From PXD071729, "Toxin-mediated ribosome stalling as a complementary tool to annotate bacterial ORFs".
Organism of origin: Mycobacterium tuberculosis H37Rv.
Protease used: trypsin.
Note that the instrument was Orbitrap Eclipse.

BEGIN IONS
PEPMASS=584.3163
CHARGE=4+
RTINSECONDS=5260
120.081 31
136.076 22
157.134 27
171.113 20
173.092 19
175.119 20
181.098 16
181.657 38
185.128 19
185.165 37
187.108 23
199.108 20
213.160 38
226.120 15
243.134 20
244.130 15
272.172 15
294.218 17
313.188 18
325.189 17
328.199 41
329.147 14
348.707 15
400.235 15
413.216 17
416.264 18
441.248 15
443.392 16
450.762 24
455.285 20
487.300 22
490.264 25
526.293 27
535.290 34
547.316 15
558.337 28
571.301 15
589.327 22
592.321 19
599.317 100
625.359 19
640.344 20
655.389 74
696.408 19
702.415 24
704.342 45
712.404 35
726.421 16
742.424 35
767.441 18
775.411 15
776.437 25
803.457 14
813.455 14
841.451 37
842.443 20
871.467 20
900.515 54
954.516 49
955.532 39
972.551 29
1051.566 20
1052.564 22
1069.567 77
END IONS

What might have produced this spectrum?
1) IAAAAGAVAAVAEQAPTESPAAAAVR (0.99)

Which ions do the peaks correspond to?
a(2)	157.134
y(1)	175.119
b(2)	185.128
internal AVAA	313.188
y(7)^2	328.199
internal AEQ	329.147
y(4)	416.264
y(5)	487.300
b(7)	526.293
y(11)^2	535.290
y(6)	558.337
y(7)	655.389
b(9)	696.408
y(8)	742.424
b(10)	767.441
y(16)-H2O^2	775.411
y(9)	871.467
y(11)-H2O	1051.566
y(11)-H2O 13C	1052.564
y(11)	1069.567

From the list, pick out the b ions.
b2, b7, b9 and b10.

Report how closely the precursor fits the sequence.
The m/z calculates to 584.3158, so the error is +0.9 ppm.

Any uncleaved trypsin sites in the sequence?
Zero.